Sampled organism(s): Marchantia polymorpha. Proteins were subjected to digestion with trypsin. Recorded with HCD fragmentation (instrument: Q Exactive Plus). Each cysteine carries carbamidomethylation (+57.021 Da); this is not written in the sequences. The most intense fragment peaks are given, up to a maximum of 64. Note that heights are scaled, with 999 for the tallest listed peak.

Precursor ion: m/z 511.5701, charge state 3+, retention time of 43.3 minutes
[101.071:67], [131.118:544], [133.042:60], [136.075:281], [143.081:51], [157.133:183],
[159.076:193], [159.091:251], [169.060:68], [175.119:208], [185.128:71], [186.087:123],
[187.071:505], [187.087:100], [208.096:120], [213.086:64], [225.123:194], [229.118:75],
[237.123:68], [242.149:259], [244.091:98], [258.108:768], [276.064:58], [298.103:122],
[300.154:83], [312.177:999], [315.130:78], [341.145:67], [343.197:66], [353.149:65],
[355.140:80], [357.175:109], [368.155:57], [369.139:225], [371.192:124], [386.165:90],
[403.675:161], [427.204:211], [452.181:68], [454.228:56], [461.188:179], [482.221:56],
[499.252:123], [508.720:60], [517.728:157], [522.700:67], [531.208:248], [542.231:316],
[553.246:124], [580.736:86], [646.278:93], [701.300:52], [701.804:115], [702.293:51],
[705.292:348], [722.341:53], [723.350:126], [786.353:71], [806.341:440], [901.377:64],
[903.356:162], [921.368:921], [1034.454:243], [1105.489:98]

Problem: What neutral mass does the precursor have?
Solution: From (m/z − 1.00728) × 3 we get 1531.688 Da.

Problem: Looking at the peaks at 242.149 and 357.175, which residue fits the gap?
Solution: The residue matching the gap of 115.026 is aspartate (D), residue mass 115.027.

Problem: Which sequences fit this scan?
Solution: LQDAAIDTYDDHR
Reliability: very strong, 99%

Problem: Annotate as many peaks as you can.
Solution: 101.071 -> Q immonium | 136.075 -> Y immonium | 143.081 -> internal AA | 157.133 -> internal AI-CO | 159.076 -> internal DA-CO | 175.119 -> y(1) | 185.128 -> internal AI | 187.071 -> internal DA | 225.123 -> b(2)-NH3 | 229.118 -> internal ID | 242.149 -> b(2) | 244.091 -> internal QD | 258.108 -> internal DAA | 300.154 -> internal AID | 312.177 -> y(2) | 315.130 -> internal QDA | 353.149 -> y(5)++ | 357.175 -> b(3) | 371.192 -> internal DAAI | 386.165 -> internal QDAA | 403.675 -> y(6)++ | 427.204 -> y(3) | 452.181 -> y(7)-H2O++ | 461.188 -> y(7)++ | 482.221 -> b(5)-NH3 | 499.252 -> b(5) | 508.720 -> y(8)-H2O++ | 517.728 -> y(8)++ | 542.231 -> y(4) | 553.246 -> y(9)++ | 646.278 -> y(11)++ | 701.300 -> y(12)-H2O++ | 705.292 -> y(5) | 806.341 -> y(6) | 903.356 -> y(7)-H2O | 921.368 -> y(7) | 1034.454 -> y(8) | 1105.489 -> y(9)

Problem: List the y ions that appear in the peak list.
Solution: y1, y2, y3, y4, y5, y6, y7, y8, y9 and y11.

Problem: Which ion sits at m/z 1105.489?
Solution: m/z 1105.489 is due to y(9), that is, the last 9 residues (AIDTYDDHR), charge 1+.